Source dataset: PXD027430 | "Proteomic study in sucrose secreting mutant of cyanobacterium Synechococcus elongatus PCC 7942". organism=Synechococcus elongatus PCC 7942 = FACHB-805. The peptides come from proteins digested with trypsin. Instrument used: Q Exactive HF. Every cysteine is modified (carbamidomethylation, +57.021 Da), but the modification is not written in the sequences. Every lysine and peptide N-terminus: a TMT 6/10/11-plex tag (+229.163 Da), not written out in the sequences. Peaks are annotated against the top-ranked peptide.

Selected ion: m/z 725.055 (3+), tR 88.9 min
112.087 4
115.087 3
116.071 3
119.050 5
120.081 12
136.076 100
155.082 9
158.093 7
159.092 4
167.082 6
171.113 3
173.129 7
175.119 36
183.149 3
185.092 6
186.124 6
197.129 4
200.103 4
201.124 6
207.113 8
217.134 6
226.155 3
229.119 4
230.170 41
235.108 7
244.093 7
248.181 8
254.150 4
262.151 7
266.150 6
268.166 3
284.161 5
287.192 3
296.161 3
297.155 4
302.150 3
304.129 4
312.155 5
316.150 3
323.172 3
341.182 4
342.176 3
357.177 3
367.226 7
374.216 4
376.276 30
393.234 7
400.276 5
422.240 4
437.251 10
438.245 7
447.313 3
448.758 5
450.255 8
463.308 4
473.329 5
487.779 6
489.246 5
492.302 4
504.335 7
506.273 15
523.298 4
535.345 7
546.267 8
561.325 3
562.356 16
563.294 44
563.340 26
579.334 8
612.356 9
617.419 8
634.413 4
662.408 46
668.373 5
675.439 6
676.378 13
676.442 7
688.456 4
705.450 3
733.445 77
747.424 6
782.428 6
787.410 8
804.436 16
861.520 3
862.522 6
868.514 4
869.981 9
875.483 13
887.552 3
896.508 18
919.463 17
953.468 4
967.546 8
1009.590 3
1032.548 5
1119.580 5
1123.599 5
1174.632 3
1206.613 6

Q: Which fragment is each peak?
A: y1 175.119; y2 262.151; y4 506.273; y5 563.294; y6 676.378; y7 804.436; y8 919.463; y9 1032.548; y10 1119.580; y11 1206.613; b1 393.234; b2 450.255; b3 563.340; b4 662.408; b5 733.445; b6 896.508; b7 967.546; y1-NH3 158.093; y4-NH3 489.246; y5-NH3 546.267; y7-NH3 787.410; b9-H2O 1123.599; a3 535.345; a4 634.413; a5 705.450; a6 868.514; GP internal 155.082; GL internal 171.113; SL-CO internal 173.129; SL internal 201.124; AY-CO internal 207.113; LD internal 229.119; AY internal 235.108; DQ internal 244.093; IGP internal 268.166; GPF internal 302.150; SLD internal 316.150; LDQ internal 357.177; R-NH3 immonium 112.087; F immonium 120.081; Y immonium 136.076; tag ion 230.170

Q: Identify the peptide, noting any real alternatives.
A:
1. YGLVAYASSLDQIGPFSR (firm, 99%)

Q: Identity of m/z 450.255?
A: The peak at m/z 450.255 belongs to b2, i.e. the first 2 residues (YG), charge 1+.

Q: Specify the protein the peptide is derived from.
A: Glutamyl-tRNA(Gln) amidotransferase subunit A (gatA, Q31LC2), residues 197 to 214 (not unique: other genes encoding it, 1).